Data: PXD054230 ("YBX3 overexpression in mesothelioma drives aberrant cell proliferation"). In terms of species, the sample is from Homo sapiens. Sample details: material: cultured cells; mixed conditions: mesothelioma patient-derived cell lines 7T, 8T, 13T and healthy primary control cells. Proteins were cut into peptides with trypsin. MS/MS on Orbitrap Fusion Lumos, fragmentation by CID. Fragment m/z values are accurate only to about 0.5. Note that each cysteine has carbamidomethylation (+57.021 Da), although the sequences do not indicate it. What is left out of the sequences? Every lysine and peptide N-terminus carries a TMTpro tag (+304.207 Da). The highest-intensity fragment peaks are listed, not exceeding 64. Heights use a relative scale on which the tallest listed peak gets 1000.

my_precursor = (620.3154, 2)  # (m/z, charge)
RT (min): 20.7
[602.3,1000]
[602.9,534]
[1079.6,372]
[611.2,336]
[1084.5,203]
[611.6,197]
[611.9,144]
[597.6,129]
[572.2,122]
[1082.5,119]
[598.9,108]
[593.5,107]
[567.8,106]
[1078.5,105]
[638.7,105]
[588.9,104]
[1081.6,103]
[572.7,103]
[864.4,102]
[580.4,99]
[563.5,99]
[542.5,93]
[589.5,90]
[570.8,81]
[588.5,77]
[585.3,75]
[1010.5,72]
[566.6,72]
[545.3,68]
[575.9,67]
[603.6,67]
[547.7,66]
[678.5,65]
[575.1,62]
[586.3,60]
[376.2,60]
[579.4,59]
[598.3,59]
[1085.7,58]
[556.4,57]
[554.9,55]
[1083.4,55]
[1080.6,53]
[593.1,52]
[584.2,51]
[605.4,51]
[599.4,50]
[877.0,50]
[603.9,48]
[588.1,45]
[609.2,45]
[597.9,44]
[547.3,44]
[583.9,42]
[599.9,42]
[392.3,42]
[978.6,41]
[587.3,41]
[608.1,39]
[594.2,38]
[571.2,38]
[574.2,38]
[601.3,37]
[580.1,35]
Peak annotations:
  376.2 y3
  392.3 b1
  545.3 y5-NH3
  563.5 a3
  574.2 b3-NH3
  611.2 parent-H2O++
  678.5 b4
  864.4 b6
  978.6 b7
Possible sequences:
  SQASGENSR (prob. 90%)
Modified residues: only the fixed ones; Calculated mass: 1238.6176 Da; Precursor mass error: -1.1 ppm; Bonds covered: 4 of 8; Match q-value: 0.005; Protein: Lysine-specific demethylase 3B (KDM3B, Q7LBC6); Position in protein: 455-463; Neutral mass: 1238.616 Da